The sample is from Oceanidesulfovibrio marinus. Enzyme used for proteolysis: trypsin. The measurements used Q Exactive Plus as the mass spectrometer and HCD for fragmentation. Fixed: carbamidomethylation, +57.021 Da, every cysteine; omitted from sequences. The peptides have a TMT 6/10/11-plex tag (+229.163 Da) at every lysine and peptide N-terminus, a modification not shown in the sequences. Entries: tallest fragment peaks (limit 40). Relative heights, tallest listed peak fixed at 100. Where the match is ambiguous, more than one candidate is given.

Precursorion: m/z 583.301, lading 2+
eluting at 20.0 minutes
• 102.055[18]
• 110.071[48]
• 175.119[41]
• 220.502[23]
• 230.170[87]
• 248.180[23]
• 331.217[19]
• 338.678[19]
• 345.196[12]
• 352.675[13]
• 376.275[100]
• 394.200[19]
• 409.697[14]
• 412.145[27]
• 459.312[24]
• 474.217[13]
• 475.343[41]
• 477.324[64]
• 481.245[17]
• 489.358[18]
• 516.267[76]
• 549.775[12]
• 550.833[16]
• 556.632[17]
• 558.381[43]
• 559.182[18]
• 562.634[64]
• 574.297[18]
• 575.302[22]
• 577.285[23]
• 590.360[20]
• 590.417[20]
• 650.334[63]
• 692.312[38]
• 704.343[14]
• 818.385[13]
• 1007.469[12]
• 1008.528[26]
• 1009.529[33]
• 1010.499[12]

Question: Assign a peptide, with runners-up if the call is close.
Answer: TGFDHFGR
Est. probability: 0.98

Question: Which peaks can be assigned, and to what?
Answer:
- 110.071: H immonium
- 175.119: y_1
- 230.170: tag ion
- 331.217: b_1
- 394.200: b_5²⁺
- 516.267: y_4
- 574.297: prec-H2O²⁺
- 650.334: b_4

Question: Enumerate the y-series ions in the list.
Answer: y1 and y4.